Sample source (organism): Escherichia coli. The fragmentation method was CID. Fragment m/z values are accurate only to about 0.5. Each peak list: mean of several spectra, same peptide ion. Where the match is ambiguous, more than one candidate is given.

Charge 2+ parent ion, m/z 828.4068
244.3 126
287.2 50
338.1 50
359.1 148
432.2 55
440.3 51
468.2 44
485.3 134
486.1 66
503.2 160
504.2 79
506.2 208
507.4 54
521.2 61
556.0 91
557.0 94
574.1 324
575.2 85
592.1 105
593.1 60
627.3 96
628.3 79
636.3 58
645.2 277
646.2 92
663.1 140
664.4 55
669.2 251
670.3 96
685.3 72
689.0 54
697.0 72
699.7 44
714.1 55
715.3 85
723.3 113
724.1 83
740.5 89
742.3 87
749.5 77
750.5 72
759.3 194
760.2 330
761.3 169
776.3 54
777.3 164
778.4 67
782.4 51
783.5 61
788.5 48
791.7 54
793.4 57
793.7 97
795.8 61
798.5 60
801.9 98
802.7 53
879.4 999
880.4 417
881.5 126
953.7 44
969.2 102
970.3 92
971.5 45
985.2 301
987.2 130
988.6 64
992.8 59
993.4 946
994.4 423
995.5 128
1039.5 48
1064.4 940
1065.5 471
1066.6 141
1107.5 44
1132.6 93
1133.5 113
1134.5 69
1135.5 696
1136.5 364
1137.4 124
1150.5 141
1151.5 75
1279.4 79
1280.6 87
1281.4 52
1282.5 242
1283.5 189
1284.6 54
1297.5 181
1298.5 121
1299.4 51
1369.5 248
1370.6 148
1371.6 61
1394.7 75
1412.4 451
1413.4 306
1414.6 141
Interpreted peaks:
mz,ion
359.1,y(3)+
503.2,b(6)-H2O+
506.2,y(4)+
507.4,y(4)+ isotope
521.2,b(6)+
574.1,b(7)-H2O+
575.2,b(7)-H2O+ isotope
592.1,b(7)+
645.2,b(8)-H2O+
646.2,b(8)-H2O+ isotope
663.1,b(8)+
669.2,y(5)+
670.3,y(5)+ isotope
685.3,y(12)++
759.3,b(9)-H2O+
760.2,b(9)-NH3+
761.3,b(9)-NH3+ isotope
777.3,b(9)+
778.4,b(9)+ isotope
782.4,y(6)+
879.4,y(7)+
880.4,y(7)+ isotope
993.4,y(8)+
994.4,y(8)+ isotope
1064.4,y(9)+
1065.5,y(9)+ isotope
1133.5,b(12)-NH3+
1134.5,b(12)-NH3+ isotope
1135.5,y(10)+
1136.5,y(10)+ isotope
1150.5,b(12)+
1151.5,b(12)+ isotope
1279.4,b(13)-H2O+
1282.5,y(11)+
1283.5,y(11)+ isotope
1297.5,b(13)+
1298.5,b(13)+ isotope
1369.5,y(12)+
1370.6,y(12)+ isotope
1412.4,b(14)+
1413.4,b(14)+ isotope
Possible peptides:
- SAGASFAANPLYFDPK [99%]
Molecular formula: C77H110N18O23
Monoisotopic mass: 1654.7991 Da
Matched intensity: 69%
Bonds covered: 11 of 15
Protein's organism: Escherichia coli